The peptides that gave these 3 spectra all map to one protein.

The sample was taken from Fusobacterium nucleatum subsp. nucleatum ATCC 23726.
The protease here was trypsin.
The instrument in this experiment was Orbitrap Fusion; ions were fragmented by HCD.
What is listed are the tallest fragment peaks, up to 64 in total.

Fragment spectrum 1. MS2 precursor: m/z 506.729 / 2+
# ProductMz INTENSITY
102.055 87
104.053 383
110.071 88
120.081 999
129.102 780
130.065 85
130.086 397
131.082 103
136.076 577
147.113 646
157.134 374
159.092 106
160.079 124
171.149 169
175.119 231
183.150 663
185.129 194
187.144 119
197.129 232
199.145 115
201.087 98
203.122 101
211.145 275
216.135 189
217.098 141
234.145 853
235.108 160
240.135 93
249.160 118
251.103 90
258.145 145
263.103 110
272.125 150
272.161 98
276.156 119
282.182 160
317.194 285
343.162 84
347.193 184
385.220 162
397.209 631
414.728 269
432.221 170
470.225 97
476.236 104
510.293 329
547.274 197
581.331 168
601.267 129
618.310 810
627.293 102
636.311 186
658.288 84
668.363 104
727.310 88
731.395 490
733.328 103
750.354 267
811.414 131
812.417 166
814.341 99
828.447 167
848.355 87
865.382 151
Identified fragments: y1 175.119 | y3 317.194 | y4 432.221 | y6 636.311 | y7 750.354 | y8 865.382 | b2 263.103 | y7-NH3 733.328 | y8-NH3 848.355 | a2 235.108 | Imm-F 120.081
Likeliest peptide: FDNGFDAAR
Confidence in the match: firm
Apparently also in the isolation window: LAPLAAEAEK, charge 2, m/z 506.79; its peaks: y1 147.113 | b2 185.129 | y2 276.156 | b3 282.182 | y3 347.193 | y4 476.236 | y5 547.274 | y6 618.310 | y7 731.395 | y8 828.447

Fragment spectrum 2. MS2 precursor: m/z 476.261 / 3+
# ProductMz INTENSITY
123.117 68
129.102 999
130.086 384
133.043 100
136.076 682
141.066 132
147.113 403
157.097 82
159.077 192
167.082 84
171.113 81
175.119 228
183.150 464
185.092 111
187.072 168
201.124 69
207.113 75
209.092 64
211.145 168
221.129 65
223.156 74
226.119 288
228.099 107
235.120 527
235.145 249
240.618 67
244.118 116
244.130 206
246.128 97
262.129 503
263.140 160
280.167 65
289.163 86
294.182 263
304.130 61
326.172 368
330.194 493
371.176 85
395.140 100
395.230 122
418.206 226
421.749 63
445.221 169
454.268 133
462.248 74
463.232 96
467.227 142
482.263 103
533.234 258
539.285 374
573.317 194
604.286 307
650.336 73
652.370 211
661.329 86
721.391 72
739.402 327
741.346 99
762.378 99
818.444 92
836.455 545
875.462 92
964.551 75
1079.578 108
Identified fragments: y1 147.113 | y2 294.182 | y3 395.230 | y4 482.263 | y5 539.285 | y6 652.370 | y7 739.402 | y8 836.455 | y9 964.551 | y10 1079.578 | b2 235.120 | b4 463.232 | y1-H2O 129.102 | y1-NH3 130.086 | y7-H2O 721.391 | y8-H2O 818.444 | b3-H2O 330.194 | b4-H2O 445.221 | b5-H2O 573.317 | internal-PLD 326.172 | internal-PLDK 454.268
Likeliest peptide: HPLDKPSLGSTFK
Confidence in the match: firm
Apparently also in the isolation window: GEVYVLTKDEGGR, charge 3, m/z 474.91; its peaks: y1 175.119 | b2 187.072 | y3 289.163 | y4 418.206 | y5 533.234 | y6 661.329 | y7 762.378 | y8 875.462

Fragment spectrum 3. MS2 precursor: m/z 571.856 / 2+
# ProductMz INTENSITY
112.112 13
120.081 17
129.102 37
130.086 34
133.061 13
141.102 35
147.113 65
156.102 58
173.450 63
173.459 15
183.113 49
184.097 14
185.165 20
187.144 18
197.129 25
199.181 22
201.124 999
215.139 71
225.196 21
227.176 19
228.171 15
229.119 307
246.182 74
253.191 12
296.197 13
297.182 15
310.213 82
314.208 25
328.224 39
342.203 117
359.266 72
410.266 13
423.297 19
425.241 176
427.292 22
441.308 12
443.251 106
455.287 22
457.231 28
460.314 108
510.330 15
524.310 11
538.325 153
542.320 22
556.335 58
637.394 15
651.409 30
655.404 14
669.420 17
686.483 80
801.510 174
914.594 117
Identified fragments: y1 147.113 | y2 246.182 | y3 359.266 | y4 460.314 | y6 686.483 | y7 801.510 | y8 914.594 | b2 229.119 | b3 342.203 | b4 457.231 | y1-H2O 129.102 | y1-NH3 130.086 | y2-H2O 228.171 | a2 201.124 | a3 314.208 | internal-LT-CO 187.144 | internal-LT-H2O 197.129 | internal-II-CO 199.181 | internal-LT 215.139 | internal-II 227.176 | internal-ILT-H2O 310.213 | internal-ILT 328.224 | internal-LTLV 427.292 | internal-ILTL 441.308 | internal-DILT 443.251 | internal-IIDI 455.287
Likeliest peptide: DIIDILTLVK
Confidence in the match: firm

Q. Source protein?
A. UDP-N-acetylenolpyruvoylglucosamine reductase (murB, Q8RDQ3).

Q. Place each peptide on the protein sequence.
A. FDNGFDAAR (177-185), HPLDKPSLGSTFK (197-209), DIIDILTLVK (253-262).

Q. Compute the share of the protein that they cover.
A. Residue count: 32 covered of 281 total (11%).